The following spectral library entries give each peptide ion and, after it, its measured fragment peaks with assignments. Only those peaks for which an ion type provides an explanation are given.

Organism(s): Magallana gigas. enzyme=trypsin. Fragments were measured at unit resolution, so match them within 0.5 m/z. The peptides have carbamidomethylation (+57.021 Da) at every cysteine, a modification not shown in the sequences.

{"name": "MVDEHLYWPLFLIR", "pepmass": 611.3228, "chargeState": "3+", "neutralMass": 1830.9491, "peaks": {"231.20": [4, "b2"],"379.98": [100, "y6++"],"401.37": [11, "y3"],"473.05": [39, "y7++"],"537.72": [38, "b8++"],"548.39": [62, "y4"],"549.42": [18, "y4 iso1"],"586.50": [54, "b9++"],"642.74": [22, "b10++"],"661.46": [24, "y5"],"662.49": [10, "y5 iso1"],"716.64": [16, "b11++"],"743.91": [6, "y11++"],"758.56": [70, "y6"],"759.58": [28, "y6 iso1"],"772.90": [7, "b12++"],"801.70": [65, "y12++"],"850.95": [11, "y13++"],"888.45": [19, "b7"],"889.43": [10, "b7 iso1"],"944.60": [8, "y7"],"945.53": [6, "y7 iso1"],"1074.47": [49, "b8"],"1075.51": [22, "b8 iso1"]}}
Confidence in the match: secure

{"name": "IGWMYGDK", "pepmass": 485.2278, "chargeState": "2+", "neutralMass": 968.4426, "peaks": {"159.07": [11, "Imm-W"],"171.09": [17, "b2"],"244.10": [4, "y2-H2O"],"262.12": [6, "y2"],"319.24": [12, "y3"],"357.24": [23, "b3"],"358.27": [4, "b3 iso1"],"400.28": [58, "y6++"],"460.26": [5, "a4"],"464.18": [6, "y4-H2O"],"476.46": [40, "precursor-H2O++"],"613.24": [58, "y5"],"614.22": [14, "y5 iso1"],"651.29": [7, "b5"],"708.36": [13, "b6"],"709.37": [7, "b6 iso1"],"799.34": [100, "y6"],"800.34": [33, "y6 iso1"],"823.30": [8, "b7"],"856.35": [95, "y7"],"857.34": [34, "y7 iso1"]}}
Confidence in the match: secure

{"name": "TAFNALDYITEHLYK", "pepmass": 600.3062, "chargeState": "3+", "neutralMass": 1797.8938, "peaks": {"647.99": [5, "y10++"],"683.48": [4, "y11++"],"740.59": [12, "y12++"],"814.13": [100, "y13++"],"849.61": [4, "y14++"]}}
Confidence in the match: secure